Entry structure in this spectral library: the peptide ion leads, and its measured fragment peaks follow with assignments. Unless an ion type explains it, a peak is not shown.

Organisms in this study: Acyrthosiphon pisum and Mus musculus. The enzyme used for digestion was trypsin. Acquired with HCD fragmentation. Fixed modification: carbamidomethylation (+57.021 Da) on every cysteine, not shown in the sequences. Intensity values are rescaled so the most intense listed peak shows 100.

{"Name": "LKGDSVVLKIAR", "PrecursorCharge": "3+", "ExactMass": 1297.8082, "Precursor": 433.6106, "mz": [1057.64, 1000.61, 885.59, 798.56, 699.49, 699.40, 600.42, 600.34, 593.37, 583.39, 529.32, 487.34, 443.30, 399.78, 359.24, 359.16, 350.25, 260.09, 246.16, 242.19, 242.08, 199.11, 175.12, 158.09], "intensity": [20.7, 6.0, 18.9, 15.3, 94.3, 6.8, 100.0, 8.4, 19.0, 5.6, 25.3, 67.9, 9.5, 5.1, 40.9, 12.6, 9.4, 21.6, 14.7, 8.9, 11.0, 24.8, 32.2, 5.2], "assignment": ["y10", "y9", "y8", "y7", "y6", "b7", "y5", "b6", "y11^2", "y5-NH3", "y10^2", "y4", "y8^2", "y7^2", "y3", "internal GDSV", "y6^2", "internal GDS", "y2", "b2", "internal GDS-H2O", "b4-NH3^2", "y1", "y1-NH3"]}
P(correct): 99%

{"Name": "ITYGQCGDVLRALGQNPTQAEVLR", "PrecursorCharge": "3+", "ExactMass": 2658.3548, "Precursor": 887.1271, "mz": [1396.76, 1325.72, 1273.65, 1265.14, 1223.12, 1212.63, 1155.61, 1142.09, 1141.59, 1133.58, 1133.08, 1113.58, 1113.08, 1105.07, 1104.57, 1049.55, 1049.05, 1040.54, 1027.55, 1010.53, 969.53, 969.03, 960.52, 941.02, 940.52, 913.51, 896.49, 883.51, 883.01, 874.50, 833.47, 816.46, 776.93, 715.41, 587.35, 516.31, 457.26, 450.20, 387.27, 360.19, 349.15, 333.09, 322.14, 288.20, 271.18, 265.12, 243.11, 237.12, 221.09, 215.14, 197.13, 193.10, 187.14, 186.09, 175.12, 171.11, 136.08, 133.04], "intensity": [6.6, 4.0, 8.8, 3.6, 22.1, 15.2, 2.7, 100.0, 41.3, 15.1, 8.1, 18.4, 7.6, 12.8, 8.5, 75.0, 39.7, 6.2, 12.3, 2.6, 41.7, 26.2, 4.0, 7.4, 4.9, 39.9, 2.6, 33.4, 25.1, 2.6, 7.4, 9.2, 5.5, 12.4, 9.8, 4.1, 4.0, 2.5, 7.0, 4.7, 6.9, 3.1, 2.9, 2.6, 3.0, 6.3, 2.3, 19.7, 4.6, 15.8, 9.7, 2.2, 22.9, 6.3, 17.4, 3.0, 63.4, 2.7], "assignment": ["y13", "y12", "y23^2", "y23-NH3^2", "y22^2", "y11", "y10", "y21^2+i", "y21^2", "y21-NH3^2+i", "y21-NH3^2", "y20^2+i", "y20^2", "y20-NH3^2+i", "y20-NH3^2", "y19^2+i", "y19^2", "y19-NH3^2", "y9", "y9-NH3", "y18^2+i", "y18^2", "y18-NH3^2", "y17^2+i", "y17^2", "y8", "y8-NH3", "y16^2+i", "y16^2", "y16-NH3^2", "y15^2", "y7", "y14^2", "y6", "y5", "y4", "y8^2", "internal TYGQ", "y3", "b3-H2O", "internal YGQ", "internal CGD", "internal TYG", "y2", "y2-NH3", "internal TY", "internal QN", "internal TY-CO", "internal YG", "b2", "b2-H2O", "internal YG-CO", "a2", "internal GQ", "y1", "internal LG", "imm. Y", "imm. C(cam)"]}
P(correct): 99%

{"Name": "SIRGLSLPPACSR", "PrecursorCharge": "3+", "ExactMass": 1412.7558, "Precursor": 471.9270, "mz": [807.47, 727.45, 699.45, 687.32, 670.30, 614.36, 596.35, 590.27, 586.37, 573.25, 527.33, 499.33, 493.22, 422.18, 405.15, 397.22, 357.22, 344.17, 329.13, 295.64, 201.12, 175.12, 173.13, 158.09, 133.04, 112.09], "intensity": [5.0, 29.4, 57.0, 27.9, 3.4, 31.1, 15.3, 100.0, 11.8, 6.0, 3.5, 4.1, 13.5, 5.5, 3.1, 2.9, 4.1, 29.7, 2.7, 16.6, 3.0, 24.8, 5.7, 5.3, 3.4, 3.6], "assignment": ["b8-NH3", "b7", "a7", "y6", "y6-NH3", "b6", "b6-H2O", "y5", "a6", "y5-NH3", "b5", "a5", "y4", "y3", "y3-NH3", "b4-NH3", "b3", "y6^2", "internal PAC", "y5^2", "b2", "y1", "a2", "y1-NH3", "imm. C(cam)", "imm. R-NH3"]}
P(correct): 99%